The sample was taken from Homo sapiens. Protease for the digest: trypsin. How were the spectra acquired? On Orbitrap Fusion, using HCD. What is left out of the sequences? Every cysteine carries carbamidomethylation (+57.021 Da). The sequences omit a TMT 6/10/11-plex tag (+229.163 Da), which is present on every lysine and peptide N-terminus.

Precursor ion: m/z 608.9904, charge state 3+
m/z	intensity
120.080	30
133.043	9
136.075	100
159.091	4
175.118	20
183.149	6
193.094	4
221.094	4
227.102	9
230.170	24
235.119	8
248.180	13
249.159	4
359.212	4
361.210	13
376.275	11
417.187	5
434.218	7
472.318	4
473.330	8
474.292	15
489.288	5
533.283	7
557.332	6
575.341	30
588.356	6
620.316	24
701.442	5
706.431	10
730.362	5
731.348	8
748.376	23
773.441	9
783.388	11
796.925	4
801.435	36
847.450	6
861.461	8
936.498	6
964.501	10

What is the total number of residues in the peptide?
A total of 13 residues.

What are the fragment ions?
- 175.12: y1
- 434.22: y3
- 533.28: y4
- 620.32: y5
- 748.38: y6
- 861.46: y7
- 361.21: b1
- 474.29: b2
- 575.34: b3
- 801.44: b5
- 964.50: b6
- 417.19: y3-NH3
- 730.36: y6-H2O
- 731.35: y6-NH3
- 557.33: b3-H2O
- 773.44: a5
- 936.50: a6
- 227.10: internal-PE
- 133.04: immonium C(cam)
- 136.08: immonium Y
- 230.17: cleaved tag

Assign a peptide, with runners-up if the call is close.
MITPEYLQSVCVR
P(correct): 99%

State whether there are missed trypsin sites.
No missed cleavages.

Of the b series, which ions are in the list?
b1, b2, b3, b5 and b6.